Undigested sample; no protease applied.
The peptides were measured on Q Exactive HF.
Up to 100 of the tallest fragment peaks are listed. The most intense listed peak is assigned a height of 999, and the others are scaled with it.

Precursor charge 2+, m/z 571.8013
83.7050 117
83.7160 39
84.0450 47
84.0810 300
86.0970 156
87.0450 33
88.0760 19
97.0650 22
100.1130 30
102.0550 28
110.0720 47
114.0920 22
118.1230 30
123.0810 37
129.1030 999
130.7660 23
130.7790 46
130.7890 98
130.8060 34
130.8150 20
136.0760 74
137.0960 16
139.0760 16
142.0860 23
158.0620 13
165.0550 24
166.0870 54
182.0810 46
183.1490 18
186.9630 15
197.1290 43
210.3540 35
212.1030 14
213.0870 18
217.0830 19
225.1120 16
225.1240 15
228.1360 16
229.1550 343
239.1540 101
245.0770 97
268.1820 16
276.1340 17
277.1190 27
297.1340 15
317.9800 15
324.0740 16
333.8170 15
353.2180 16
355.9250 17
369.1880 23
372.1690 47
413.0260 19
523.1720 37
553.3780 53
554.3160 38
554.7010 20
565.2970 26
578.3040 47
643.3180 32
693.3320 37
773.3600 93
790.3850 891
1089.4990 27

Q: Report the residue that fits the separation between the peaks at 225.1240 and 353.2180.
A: Measured gap 128.0940 versus residue mass 128.0950: a match to lysine (K).

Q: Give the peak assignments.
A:
  166.09 y1
  578.30 y4
  693.33 y5
  790.39 y6
  225.12 b2
  353.22 b3
  565.30 b5
  276.13 y2-H2O
  277.12 y2-NH3
  773.36 y6-NH3
  84.05 a1
  197.13 a2
  369.19 internal PDR
  84.08 imm. K-NH3
  86.10 imm. L/I

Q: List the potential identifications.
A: {"[-17.0265]-QLKPDRQQF": 0.99}

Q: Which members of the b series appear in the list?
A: b2, b3 and b5.

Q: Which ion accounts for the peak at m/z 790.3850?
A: The peak at m/z 790.3850 is the ion y6, which here means the last 6 residues (PDRQQF), charge 1+.

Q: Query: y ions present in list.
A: y1, y4, y5 and y6.